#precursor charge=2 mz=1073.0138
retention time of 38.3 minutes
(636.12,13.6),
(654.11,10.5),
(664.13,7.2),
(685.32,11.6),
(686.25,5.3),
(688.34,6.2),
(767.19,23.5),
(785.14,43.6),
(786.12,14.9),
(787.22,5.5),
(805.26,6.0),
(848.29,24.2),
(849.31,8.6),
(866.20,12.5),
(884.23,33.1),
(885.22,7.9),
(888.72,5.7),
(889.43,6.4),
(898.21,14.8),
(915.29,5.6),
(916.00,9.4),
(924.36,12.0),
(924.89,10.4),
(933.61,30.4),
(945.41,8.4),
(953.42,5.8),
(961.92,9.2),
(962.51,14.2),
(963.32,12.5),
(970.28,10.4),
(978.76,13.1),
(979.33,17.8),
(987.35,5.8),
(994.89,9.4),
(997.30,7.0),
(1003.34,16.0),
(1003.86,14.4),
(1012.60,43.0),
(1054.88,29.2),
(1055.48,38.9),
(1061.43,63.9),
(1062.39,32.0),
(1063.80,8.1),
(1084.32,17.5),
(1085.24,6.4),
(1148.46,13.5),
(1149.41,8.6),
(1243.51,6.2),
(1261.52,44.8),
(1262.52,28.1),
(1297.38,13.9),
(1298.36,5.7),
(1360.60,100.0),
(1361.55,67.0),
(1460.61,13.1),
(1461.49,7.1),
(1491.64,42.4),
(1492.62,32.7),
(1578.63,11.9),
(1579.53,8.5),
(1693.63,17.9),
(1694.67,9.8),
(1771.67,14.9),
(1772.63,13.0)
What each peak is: b13 (1360.60), b13 iso1 (1361.55), b10 (1061.43), b12 (1261.52), y8 (785.14), b20 2+ (1012.60), b14 (1491.64), y9 (884.23), b14 iso1 (1492.62), b10 iso1 (1062.39), b18 2+ (933.61), b12 iso1 (1262.52), b8 (848.29), y8-H2O (767.19), b16 (1693.63), y11 (1084.32), y8 iso1 (786.12), y17 (1771.67), b9 (962.51), y13 (1297.38), y7-H2O (636.12), b11 (1148.46), y19 2+ (978.76), y14 (1460.61), y17 iso1 (1772.63), y9-H2O (866.20), b15 (1578.63), b7 (685.32), y7 (654.11), b16 iso1 (1694.67), b19 2+ (961.92), b8 iso1 (849.31), b11 iso1 (1149.41), b15 iso1 (1579.53), b9-NH3 (945.41), precursor-H2O 2+ (1063.80), y9 iso1 (885.22), y14 iso1 (1461.49), y10 (997.30), y11 iso1 (1085.24), b12-H2O (1243.51), y13 iso1 (1298.36), b7 iso1 (686.25)
Suggested sequence: STGKPTLYNVSLVMSDTAGTC, probability 99%
Calculated mass: 2144.0130 Da
Mass error: +0.0 ppm
Intensity explained: 79%
Bond coverage: 15 of 20
Protein match: Immunoglobulin mu heavy chain (P0DOX6)
Position in protein: 555-575
Protein's organism: Homo sapiens
Precursor neutral mass: 2144.013 Da
Termini: one end was not made by the enzyme

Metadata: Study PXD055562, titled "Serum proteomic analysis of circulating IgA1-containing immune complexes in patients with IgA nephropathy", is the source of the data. Taxon: Homo sapiens. The digesting enzyme was trypsin. Data acquired on LTQ Orbitrap Velos. MS2 resolution: low (0.5 m/z tolerance).